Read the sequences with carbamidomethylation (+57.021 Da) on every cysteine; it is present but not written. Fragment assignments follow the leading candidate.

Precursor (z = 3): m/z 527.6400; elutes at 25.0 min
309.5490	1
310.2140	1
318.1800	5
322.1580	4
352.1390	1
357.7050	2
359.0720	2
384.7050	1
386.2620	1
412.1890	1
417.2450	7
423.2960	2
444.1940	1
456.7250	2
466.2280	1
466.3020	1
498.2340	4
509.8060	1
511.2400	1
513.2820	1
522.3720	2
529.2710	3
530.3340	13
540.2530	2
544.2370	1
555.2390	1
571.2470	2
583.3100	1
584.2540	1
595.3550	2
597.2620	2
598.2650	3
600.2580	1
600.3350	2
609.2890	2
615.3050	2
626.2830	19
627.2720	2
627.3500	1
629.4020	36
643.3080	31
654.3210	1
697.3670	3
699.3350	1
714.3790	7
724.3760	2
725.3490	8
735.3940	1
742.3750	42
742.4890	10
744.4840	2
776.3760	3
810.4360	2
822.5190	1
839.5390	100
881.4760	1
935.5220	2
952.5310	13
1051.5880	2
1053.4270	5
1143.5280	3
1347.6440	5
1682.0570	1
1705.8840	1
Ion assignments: y(3) +GNK at 318.1800, y(4) +V at 417.2450, y(5) +L at 530.3340, y(6) +V at 629.4020, y(7) +I at 742.4890, y(8) +P at 839.5390, b(5) at 529.2710, b(6) +N at 643.3080, b(6)^2+ at 322.1580, b(7) +V at 742.3750, b(9) +PI at 952.5310, b(10) +V at 1051.5880, y(8)-NH3 at 822.5190, b(6)-NH3 at 626.2830, b(7)-H2O at 724.3760, b(7)-NH3 at 725.3490, a(7) at 714.3790, internal VPI at 310.2140, internal PIVL at 423.2960, internal PIVLV at 522.3720
Peptide candidates:
#1 AKDVDNVPIVLVGNK (prob. 0.99)
Formula: C70H121N19O22
Calculated monoisotopic mass: 1579.8934 Da
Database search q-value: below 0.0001
From protein: Ras protein 1 (AM587_10017092, W2MSC6)
Location: 106-120
Species: Phytophthora nicotianae
Stretches of unproven order: A1-D5, G13-K15

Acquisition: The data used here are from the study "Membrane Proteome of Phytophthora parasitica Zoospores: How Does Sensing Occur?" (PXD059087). Organism: Phytophthora nicotianae. Sample conditions: material: zoospore flagella membrane fraction; time: zoospore stage; medium: V8 liquid medium, then 2% water agar for 7 days, zoospores released in water; extract: membrane-enriched (Mem-PER), SDS-PAGE gel band in-gel tryptic digest. Proteins were cut into peptides with trypsin. Tandem mass spectra were obtained on timsTOF Pro.